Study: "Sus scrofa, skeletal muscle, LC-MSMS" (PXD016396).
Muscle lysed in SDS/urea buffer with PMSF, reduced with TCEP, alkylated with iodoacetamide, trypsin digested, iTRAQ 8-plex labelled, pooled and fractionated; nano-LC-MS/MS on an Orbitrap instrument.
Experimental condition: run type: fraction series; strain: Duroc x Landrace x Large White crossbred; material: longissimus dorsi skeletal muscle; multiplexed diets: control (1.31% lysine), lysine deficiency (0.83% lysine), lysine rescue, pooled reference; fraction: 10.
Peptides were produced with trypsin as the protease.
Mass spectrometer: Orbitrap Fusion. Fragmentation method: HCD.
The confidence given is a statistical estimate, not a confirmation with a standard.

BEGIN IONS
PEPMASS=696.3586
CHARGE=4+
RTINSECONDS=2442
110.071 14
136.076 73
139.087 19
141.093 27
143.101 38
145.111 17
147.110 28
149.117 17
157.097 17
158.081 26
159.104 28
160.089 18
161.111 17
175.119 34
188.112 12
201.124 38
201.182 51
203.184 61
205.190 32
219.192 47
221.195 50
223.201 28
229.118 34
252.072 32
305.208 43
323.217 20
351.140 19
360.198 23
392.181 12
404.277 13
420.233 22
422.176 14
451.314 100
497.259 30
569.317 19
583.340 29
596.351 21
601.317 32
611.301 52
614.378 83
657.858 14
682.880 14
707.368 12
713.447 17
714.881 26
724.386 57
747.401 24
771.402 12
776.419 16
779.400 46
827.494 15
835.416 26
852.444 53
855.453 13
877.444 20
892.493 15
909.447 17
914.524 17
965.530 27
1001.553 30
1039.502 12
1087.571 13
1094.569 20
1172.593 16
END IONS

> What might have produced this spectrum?
[iTRAQ8plex]-K[iTRAQ8plex]M[Oxidation]EGDLNEM[Oxidation]EIQLNHANR (0.99)

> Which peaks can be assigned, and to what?
y(1) 175.119
y(3) 360.198
y(4) 497.259
y(5) 611.301
y(6) 724.386
y(7) 852.444
y(8) 965.530
y(9) 1094.569
b(8)²⁺ 771.402
b(10)²⁺ 909.447
y(7)-NH3 835.416
imm. H 110.071

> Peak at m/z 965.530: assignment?
m/z 965.530 represents y(8), namely the last 8 residues (IQLNHANR), charge 1+.

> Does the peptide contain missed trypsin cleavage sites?
The number of missed sites is 1: after K1.

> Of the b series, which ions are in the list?
b8 and b10.

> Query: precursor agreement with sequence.
theoretical_mz=696.3573; error=+1.9 ppm.